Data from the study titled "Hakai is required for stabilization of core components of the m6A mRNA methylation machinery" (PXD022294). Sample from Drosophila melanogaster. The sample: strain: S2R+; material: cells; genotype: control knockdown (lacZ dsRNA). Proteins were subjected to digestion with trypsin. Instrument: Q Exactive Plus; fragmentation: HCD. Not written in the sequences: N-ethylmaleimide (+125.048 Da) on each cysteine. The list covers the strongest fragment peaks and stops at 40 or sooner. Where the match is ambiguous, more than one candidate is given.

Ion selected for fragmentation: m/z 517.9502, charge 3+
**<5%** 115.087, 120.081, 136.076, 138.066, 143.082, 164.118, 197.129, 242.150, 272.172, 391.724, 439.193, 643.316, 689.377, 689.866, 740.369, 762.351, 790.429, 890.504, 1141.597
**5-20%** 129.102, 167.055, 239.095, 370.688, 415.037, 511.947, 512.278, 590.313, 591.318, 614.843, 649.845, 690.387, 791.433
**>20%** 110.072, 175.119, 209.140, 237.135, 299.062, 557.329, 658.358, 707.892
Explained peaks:
mz,ion
175.119,y1
557.329,y9 2+
614.843,y10 2+
658.358,y11 2+
707.892,y12 2+
237.135,b2
439.193,b4
649.845,y11-NH3 2+
209.140,a2
511.947,parent-H2O 3+
512.278,parent-NH3 3+
242.150,int(QL)
110.072,imm. H
Putative IDs: {"HVSDAIRDQLNKR": "90%"}
PTMs: none
Elemental formula: C64H110N24O21
Calculated mass: 1550.8277 Da
Precursor mass error: +0.7 ppm
Matched intensity: 68%
Bond coverage: 5 of 12
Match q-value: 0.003
Protein match: Integrator complex subunit 1 (IntS1, Q9W1C5)
Residues: 305-317
Taxon: Drosophila melanogaster
Precursor neutral mass: 1550.829 Da